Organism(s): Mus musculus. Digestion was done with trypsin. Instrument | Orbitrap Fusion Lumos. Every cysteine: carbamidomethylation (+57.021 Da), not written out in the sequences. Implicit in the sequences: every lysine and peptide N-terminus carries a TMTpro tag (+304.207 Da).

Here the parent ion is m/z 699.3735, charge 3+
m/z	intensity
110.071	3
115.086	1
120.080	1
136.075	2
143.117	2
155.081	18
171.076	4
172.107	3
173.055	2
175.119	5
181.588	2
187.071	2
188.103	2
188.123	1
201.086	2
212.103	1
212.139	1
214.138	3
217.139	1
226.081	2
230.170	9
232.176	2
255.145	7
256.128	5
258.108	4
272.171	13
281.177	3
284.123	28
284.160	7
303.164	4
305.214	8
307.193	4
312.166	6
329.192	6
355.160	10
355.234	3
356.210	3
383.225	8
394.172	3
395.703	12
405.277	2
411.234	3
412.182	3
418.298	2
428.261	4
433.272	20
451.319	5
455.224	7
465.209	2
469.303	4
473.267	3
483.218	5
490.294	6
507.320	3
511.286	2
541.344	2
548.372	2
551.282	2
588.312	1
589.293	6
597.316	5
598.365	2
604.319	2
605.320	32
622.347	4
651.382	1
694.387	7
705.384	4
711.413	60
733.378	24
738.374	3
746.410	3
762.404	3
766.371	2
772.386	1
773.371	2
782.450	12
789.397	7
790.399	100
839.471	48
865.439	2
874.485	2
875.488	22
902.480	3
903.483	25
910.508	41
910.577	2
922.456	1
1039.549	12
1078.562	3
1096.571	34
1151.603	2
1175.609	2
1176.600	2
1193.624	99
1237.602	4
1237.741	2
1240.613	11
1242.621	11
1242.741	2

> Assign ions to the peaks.
y1 +R 175.119; y2 +P 272.171; y3 +G 329.192; y4 +V 428.261; y5 +L 541.344; y6 +G 598.365; y7 +P(ox) 711.413; y7++ 356.210; y8 +A 782.450; y9 +G 839.471; y10 +A 910.508; y11 +E 1039.549; y12 +G 1096.571; y13 +P 1193.624; y13++ 597.316; b1 +Q 433.272; b2 +G 490.294; b3 +D 605.320; b4 +Q 733.378; b5 +G 790.399; b6 +I 903.483; y2-NH3 255.145; y3-NH3 312.166; y4-NH3 411.234; y7-NH3 694.387; y12-H2O 1078.562; y13-H2O 1175.609; y13-NH3 1176.600; y13-H2O++ 588.312; b2-NH3 473.267; b5-H2O 772.386; b5-NH3 773.371; b10-NH3 1240.613; a1 405.277; a4 705.384; a5 762.404; a6 875.488; int. PG 155.081; int. P(ox)G 171.076; int. GD 173.055; int. GE 187.071; int. EA 201.086; int. GEA 258.108; int. PGE 284.123; int. P(ox)GL 284.160; int. PGEA 355.160; int. P(ox)GLV 383.225; int. PGEAG 412.182; int. PGEAGA 483.218; tag ion 305.214

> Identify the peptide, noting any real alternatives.
QGDQGIPGEAGAP(ox)GLVGPR
How sure: 90%

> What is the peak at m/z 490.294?
That's b2 at m/z 490.294, in other words the first 2 residues (QG), charge 1+.

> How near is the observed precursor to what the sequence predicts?
The computed m/z is 699.3734; the error is therefore +0.2 ppm.

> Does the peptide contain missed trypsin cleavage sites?
No missed sites.

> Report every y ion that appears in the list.
y1, y2, y3, y4, y5, y6, y7, y8, y9, y10, y11, y12 and y13.